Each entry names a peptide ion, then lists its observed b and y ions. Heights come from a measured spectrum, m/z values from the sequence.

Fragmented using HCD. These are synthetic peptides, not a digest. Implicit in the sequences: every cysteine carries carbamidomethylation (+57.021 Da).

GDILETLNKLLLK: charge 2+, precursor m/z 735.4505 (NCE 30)
147.113 31 y1
173.056 4 b2
260.197 30 y2
286.140 86 b3
373.281 16 y3
399.224 22 b4
486.365 25 y4
528.266 9 b5
592.884 14 y10^2
629.314 9 b6
728.503 35 y6
841.587 31 y7
942.635 76 y8
1071.677 100 y9
1097.620 6 b10
1184.761 35 y10
1210.704 9 b11

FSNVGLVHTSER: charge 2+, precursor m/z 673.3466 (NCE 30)
175.119 11 y1
235.108 7 b2
349.151 26 b3
391.194 4 y3
421.230 2 y7^2
448.219 9 b4
449.741 8 y8^2
492.241 16 y4
499.275 10 y9^2
556.296 11 y10^2
599.812 18 y11^2
618.325 4 b6
629.300 44 y5
728.369 35 y6
841.453 15 y7
854.452 3 b8
898.474 100 y8
997.543 19 y9
1111.585 11 y10
1198.617 4 y11

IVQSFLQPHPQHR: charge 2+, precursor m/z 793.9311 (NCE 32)
175.119 15 y1
213.160 11 b2
312.178 7 y2
341.218 13 b3
386.204 3 y6^2
428.250 8 b4
440.236 2 y3
506.775 2 y8^2
537.289 52 y4
575.319 7 b5
580.310 4 y9^2
623.826 5 y10^2
674.348 7 y5
687.855 10 y11^2
737.389 6 y12^2
771.401 100 y6
816.461 3 b7
899.459 23 y7
1012.544 24 y8
1050.573 4 b9
1159.612 11 y9
1246.644 19 y10
1275.684 1 b11
1374.703 9 y11
1412.743 1 b12